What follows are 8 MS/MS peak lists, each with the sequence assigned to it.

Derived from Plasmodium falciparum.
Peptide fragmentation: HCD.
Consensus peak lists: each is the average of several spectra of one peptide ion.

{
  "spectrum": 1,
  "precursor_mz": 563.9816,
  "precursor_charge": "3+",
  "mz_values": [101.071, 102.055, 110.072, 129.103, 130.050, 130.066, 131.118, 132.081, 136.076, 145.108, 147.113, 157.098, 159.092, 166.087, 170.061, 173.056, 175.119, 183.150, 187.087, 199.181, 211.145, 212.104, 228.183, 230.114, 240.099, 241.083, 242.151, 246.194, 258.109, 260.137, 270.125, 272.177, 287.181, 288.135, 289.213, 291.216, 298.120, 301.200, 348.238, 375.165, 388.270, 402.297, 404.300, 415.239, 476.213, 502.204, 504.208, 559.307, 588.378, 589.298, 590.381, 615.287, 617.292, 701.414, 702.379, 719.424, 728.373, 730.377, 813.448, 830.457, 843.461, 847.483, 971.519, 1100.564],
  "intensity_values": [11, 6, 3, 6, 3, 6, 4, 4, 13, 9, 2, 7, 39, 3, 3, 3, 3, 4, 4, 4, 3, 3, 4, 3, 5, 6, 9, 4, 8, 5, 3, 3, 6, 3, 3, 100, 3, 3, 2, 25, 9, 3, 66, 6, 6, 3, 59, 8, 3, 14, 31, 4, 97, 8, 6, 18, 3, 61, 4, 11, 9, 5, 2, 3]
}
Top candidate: (itraq4)-DDELLLQEWLK(itraq4) - confident
Chemical formula: C72[13C]6H124N16[15N]2O23; Order not fixed by the main ion series: none
Matched peaks: y1 = 291.22, y2 = 404.30, y3 = 590.38, y4 = 719.42, y5 = 847.48, b1 = 260.14, b2 = 375.17, b3 = 504.21, b4 = 617.29, b5 = 730.38, b6 = 843.46, b7 = 971.52, b8 = 1100.56, y3-NH3^2+ = 287.18, y4-H2O = 701.41, y5-NH3 = 830.46, y5-H2O^2+ = 415.24, a3 = 476.21, a4 = 589.30, a5 = 702.38, internal QE-CO = 230.11, internal QE-H2O = 240.10, internal LQ = 242.15, internal QE = 258.11, immonium Q = 101.07, immonium E = 102.06, immonium W = 159.09, tag ion = 145.11

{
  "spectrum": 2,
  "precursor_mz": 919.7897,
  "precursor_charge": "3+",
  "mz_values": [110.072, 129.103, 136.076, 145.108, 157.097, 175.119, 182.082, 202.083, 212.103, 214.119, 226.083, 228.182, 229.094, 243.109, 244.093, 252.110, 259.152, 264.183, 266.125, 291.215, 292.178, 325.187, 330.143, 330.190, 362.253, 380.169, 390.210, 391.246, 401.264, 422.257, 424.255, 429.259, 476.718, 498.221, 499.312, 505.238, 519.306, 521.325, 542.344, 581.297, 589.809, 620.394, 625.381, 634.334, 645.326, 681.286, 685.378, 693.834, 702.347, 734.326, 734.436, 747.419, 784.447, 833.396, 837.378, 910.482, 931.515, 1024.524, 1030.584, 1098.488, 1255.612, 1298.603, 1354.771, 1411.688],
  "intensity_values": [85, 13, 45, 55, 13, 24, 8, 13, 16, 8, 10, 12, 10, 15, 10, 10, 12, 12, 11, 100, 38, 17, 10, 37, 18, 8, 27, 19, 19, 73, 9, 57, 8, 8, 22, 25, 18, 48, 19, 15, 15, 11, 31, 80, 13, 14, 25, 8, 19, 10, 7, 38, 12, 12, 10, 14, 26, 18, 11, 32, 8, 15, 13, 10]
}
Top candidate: (itraq4)-FVQDLYNHQNVYDENNVVMK(itraq4) - confident
Chemical formula: C117[13C]6H185N31[15N]2O37S; Order not fixed by the main ion series: Y12-N15
Matched peaks: y1 = 291.22, y2 = 422.26, y3 = 521.33, y4 = 620.39, y5 = 734.44, y9 = 1255.61, b1 = 292.18, b2 = 391.25, b3 = 519.31, b4 = 634.33, b5 = 747.42, b6 = 910.48, b7 = 1024.52, b8^2+ = 581.30, b9^2+ = 645.33, b10^2+ = 702.35, b10-NH3^2+ = 693.83, a1 = 264.18, internal NV = 214.12, internal NN = 229.09, internal QN = 243.11, internal QD = 244.09, internal NH = 252.11, internal HQ = 266.13, internal VVM = 330.19, internal NHQ = 380.17, internal QNVY = 505.24, immonium H = 110.07, immonium Y = 136.08, tag ion = 145.11

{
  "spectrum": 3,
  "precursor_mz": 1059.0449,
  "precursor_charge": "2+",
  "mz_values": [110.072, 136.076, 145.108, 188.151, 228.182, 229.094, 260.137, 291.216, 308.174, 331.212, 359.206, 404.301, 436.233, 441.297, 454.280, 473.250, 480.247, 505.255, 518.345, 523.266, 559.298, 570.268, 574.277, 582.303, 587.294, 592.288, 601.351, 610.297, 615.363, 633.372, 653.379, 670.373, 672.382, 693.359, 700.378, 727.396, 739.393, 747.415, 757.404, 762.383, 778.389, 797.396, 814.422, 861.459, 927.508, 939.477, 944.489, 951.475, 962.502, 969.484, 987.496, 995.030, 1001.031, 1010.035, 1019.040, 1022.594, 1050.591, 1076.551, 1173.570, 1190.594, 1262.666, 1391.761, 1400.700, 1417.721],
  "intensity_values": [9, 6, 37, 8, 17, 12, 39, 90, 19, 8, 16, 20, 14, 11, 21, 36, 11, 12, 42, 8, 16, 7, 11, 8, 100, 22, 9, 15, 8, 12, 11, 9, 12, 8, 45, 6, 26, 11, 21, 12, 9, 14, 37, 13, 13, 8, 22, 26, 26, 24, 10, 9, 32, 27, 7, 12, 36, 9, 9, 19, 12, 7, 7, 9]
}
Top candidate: (itraq4)-DVNNININNTNNDNIK(itraq4) - confident
Chemical formula: C81[13C]6H145N27[15N]2O32; Order not fixed by the main ion series: none
Matched peaks: y1 = 291.22, y2 = 404.30, y3 = 518.35, y4 = 633.37, y5 = 747.42, y6 = 861.46, y7 = 962.50, y8 = 1076.55, y9 = 1190.59, y11 = 1417.72, b1 = 260.14, b2 = 359.21, b3 = 473.25, b4 = 587.29, b5 = 700.38, b6 = 814.42, b7 = 927.51, y4-H2O = 615.36, y7-H2O = 944.49, y9-NH3 = 1173.57, y11-NH3 = 1400.70, b4-NH3 = 570.27, b6-NH3 = 797.40, a2 = 331.21, a4 = 559.30, a5 = 672.38, internal NN = 229.09, tag ion = 145.11

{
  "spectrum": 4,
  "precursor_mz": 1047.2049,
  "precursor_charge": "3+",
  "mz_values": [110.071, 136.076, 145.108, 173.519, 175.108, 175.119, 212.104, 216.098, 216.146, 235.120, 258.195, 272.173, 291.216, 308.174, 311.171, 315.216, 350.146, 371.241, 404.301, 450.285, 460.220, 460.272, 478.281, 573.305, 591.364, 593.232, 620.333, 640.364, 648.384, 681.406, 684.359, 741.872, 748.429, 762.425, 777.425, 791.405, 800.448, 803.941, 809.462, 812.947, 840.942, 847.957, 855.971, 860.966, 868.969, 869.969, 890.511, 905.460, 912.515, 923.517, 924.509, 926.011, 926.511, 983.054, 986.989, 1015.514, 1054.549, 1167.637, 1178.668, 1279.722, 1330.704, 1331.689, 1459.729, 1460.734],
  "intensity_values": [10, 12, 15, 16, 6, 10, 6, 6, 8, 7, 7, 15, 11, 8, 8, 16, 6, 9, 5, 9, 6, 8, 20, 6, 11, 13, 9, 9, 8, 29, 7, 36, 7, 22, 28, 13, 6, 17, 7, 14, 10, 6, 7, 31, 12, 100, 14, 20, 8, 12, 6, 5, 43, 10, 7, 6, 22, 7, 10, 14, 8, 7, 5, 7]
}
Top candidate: (itraq4)-AVYLGELPHDQDVVEYIMNQPNVVPR - confident
Chemical formula: C138[13C]3H219N36[15N]O42S; Order not fixed by the main ion series: P8-D10, P21-V23
Matched peaks: y1 = 175.12, y2 = 272.17, y3 = 371.24, y6 = 681.41, y7 = 809.46, y8 = 923.52, y9 = 1054.55, y10 = 1167.64, y11 = 1330.70, y12 = 1459.73, y23^2+ = 1331.69, b1 = 216.15, b2 = 315.22, b3 = 478.28, b4 = 591.36, b5 = 648.38, b6 = 777.43, b7 = 890.51, b10^2+ = 620.33, b11^2+ = 684.36, b12^2+ = 741.87, b13^2+ = 791.41, b14^2+ = 840.94, b15^2+ = 905.46, b16^2+ = 986.99, b3-H2O = 460.27, a3 = 450.29, internal PN = 212.10, internal PH = 235.12, internal PNV = 311.17, internal PHD = 350.15, internal PHDQD = 593.23, immonium H = 110.07, immonium Y = 136.08, tag ion = 145.11, y8 isotope = 924.51, y12 isotope = 1460.73

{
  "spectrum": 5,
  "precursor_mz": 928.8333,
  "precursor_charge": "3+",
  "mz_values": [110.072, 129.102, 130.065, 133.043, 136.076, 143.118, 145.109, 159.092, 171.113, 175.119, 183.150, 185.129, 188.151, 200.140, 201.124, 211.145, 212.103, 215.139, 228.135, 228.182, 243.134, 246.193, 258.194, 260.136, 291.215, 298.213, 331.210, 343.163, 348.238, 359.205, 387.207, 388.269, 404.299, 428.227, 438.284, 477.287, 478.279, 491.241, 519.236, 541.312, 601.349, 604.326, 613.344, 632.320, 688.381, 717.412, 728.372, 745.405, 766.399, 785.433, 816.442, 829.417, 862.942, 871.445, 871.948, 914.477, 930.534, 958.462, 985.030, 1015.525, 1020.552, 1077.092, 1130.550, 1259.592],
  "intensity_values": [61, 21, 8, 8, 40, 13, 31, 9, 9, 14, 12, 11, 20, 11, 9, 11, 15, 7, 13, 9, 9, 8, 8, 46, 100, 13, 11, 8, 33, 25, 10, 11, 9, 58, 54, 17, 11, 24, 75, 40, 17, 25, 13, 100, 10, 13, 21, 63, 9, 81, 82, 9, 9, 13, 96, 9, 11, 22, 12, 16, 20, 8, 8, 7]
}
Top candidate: (itraq4)-DVC(cam)LLALLPNK(itraq4)EDTEPSYFK(itraq4) - confident
Chemical formula: C118[13C]9H202N27[15N]3O37S; Order not fixed by the main ion series: P9-N10
Matched peaks: y1 = 291.22, y2 = 438.28, y3 = 601.35, y4 = 688.38, y5 = 785.43, y6 = 914.48, y7 = 1015.53, y8 = 1130.55, y9 = 1259.59, y10^2+ = 766.40, y12^2+ = 871.95, y14^2+ = 985.03, y15^2+ = 1020.55, y16^2+ = 1077.09, b1 = 260.14, b2 = 359.21, b3 = 519.24, b4 = 632.32, b5 = 745.41, b6 = 816.44, y12-H2O^2+ = 862.94, a2 = 331.21, a3 = 491.24, a4 = 604.33, a5 = 717.41, internal LP-CO = 183.15, internal LA = 185.13, internal LP = 211.15, internal PN = 212.10, internal LLA = 298.21, internal C(cam)LL = 387.21, internal PNK(itraq4)E = 613.34, internal PNK(itraq4)ED = 728.37, internal PNK(itraq4)EDT = 829.42, immonium C(cam) = 133.04, immonium Y = 136.08, tag ion = 145.11

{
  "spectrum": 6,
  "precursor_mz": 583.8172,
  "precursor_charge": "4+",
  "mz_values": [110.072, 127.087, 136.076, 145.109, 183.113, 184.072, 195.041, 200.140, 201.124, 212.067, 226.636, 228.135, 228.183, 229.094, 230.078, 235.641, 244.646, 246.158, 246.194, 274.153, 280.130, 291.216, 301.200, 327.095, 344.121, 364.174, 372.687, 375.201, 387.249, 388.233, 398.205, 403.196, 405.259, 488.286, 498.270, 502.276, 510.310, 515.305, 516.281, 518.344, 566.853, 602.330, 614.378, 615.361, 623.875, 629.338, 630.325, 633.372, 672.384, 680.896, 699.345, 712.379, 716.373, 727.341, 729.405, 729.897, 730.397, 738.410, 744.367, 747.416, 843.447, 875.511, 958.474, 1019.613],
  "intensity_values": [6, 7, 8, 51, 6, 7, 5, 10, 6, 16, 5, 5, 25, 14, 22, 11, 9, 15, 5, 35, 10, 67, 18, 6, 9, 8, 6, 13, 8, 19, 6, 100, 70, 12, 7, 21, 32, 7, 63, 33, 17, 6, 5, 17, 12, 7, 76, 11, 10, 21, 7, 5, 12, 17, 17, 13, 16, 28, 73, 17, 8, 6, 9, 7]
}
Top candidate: (itraq4)-EEINNIDNNIK(itraq4)NDINK(itraq4) - confident
Chemical formula: C90[13C]9H166N27[15N]3O34; Order not fixed by the main ion series: none
Matched peaks: y1 = 291.22, y2 = 405.26, y3 = 518.34, y4 = 633.37, y5 = 747.42, y6 = 1019.61, y6^2+ = 510.31, y7^2+ = 566.85, y8^2+ = 623.88, y9^2+ = 680.90, y10^2+ = 738.41, b1 = 274.15, b2 = 403.20, b3 = 516.28, b4 = 630.33, b5 = 744.37, y2-H2O = 387.25, y2-NH3 = 388.23, y4-H2O = 615.36, y5-H2O = 729.41, y9-NH3^2+ = 672.38, y10-NH3^2+ = 729.90, b3-H2O = 498.27, b5-NH3 = 727.34, a1 = 246.16, a2 = 375.20, a3 = 488.29, a4 = 602.33, a5 = 716.37, internal IN-CO = 200.14, internal IN = 228.14, internal NN = 229.09, internal DN = 230.08, internal DNN = 344.12, internal K(itraq4)ND = 502.28, internal NNIK(itraq4) = 614.38, tag ion = 145.11, y10-NH3^2+ isotope = 730.40

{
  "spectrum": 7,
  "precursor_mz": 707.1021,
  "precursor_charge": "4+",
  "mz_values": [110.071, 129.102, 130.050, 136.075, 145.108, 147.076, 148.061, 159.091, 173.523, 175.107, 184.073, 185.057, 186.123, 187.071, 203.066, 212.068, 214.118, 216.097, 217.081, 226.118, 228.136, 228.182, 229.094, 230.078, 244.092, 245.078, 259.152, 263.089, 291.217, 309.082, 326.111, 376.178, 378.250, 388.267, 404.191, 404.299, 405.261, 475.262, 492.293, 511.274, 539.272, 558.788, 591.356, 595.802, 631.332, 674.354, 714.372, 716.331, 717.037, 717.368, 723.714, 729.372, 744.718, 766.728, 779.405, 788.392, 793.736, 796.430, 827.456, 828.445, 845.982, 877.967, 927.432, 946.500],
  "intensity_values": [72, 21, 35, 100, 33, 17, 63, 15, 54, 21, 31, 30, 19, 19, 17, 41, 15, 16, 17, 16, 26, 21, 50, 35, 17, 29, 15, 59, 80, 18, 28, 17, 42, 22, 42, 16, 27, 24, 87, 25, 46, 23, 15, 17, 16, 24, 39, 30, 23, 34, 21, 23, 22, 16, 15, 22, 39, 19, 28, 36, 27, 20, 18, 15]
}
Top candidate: (itraq4)-EQHPDM(ox)SVTK(itraq4)VVVHQETEIADE - fairly confident
Chemical formula: C114[13C]6H193N31[15N]2O43S; Order not fixed by the main ion series: E1-H3, P4-D5, M6-K10, Q15-E16, T17-E18, I19-A20
Matched peaks: y1 = 148.06, y2 = 263.09, b3 = 539.27, b5^2+ = 376.18, b10^2+ = 729.37, b12^2+ = 828.45, b13^2+ = 877.97, b14^2+ = 946.50, b14^3+ = 631.33, b16^3+ = 717.04, b18^3+ = 793.74, y1-H2O = 130.05, y2-H2O = 245.08, a3 = 511.27, immonium H = 110.07, tag ion = 145.11, b16^3+ isotope = 717.37

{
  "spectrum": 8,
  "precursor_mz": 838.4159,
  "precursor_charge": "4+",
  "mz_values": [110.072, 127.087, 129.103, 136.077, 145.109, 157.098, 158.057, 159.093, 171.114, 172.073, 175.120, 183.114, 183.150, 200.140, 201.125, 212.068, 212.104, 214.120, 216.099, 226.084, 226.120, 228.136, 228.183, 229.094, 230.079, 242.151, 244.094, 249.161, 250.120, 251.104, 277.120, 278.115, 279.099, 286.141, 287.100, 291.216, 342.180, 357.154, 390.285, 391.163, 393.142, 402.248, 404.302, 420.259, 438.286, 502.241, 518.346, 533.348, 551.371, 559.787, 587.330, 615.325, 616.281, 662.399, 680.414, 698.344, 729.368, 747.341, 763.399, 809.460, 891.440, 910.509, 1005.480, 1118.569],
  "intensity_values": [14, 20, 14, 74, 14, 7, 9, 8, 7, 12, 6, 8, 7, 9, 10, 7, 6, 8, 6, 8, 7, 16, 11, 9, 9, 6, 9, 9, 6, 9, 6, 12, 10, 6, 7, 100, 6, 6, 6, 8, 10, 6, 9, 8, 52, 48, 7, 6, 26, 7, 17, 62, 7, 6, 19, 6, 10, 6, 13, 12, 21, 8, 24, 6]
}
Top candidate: (itraq4)-ENNIFENLNYDYIGVVNGNNTEELFK(itraq4) - fairly confident
Chemical formula: C144[13C]6H224N36[15N]2O49; Order not fixed by the main ion series: E1-N3, F5-E6, N9-N20
Matched peaks: y1 = 291.22, y2 = 438.29, y3 = 551.37, y4 = 680.41, y5 = 809.46, y6 = 910.51, b3 = 502.24, b4 = 615.33, b6 = 891.44, b7 = 1005.48, b8 = 1118.57, y4-H2O = 662.40, a4 = 587.33, internal GV-CO = 129.10, internal GV = 157.10, internal IG = 171.11, internal NG = 172.07, internal NI-CO = 200.14, internal VN = 214.12, internal NT = 216.10, internal EN-H2O = 226.08, internal NI = 228.14, internal NN = 229.09, internal EN = 244.09, internal NY-CO = 250.12, internal YD-CO = 251.10, internal FE = 277.12, internal NY = 278.12, internal YD = 279.10, internal NNI = 342.18, internal FEN = 391.16, internal NYD = 393.14, immonium Y = 136.08, tag ion = 145.11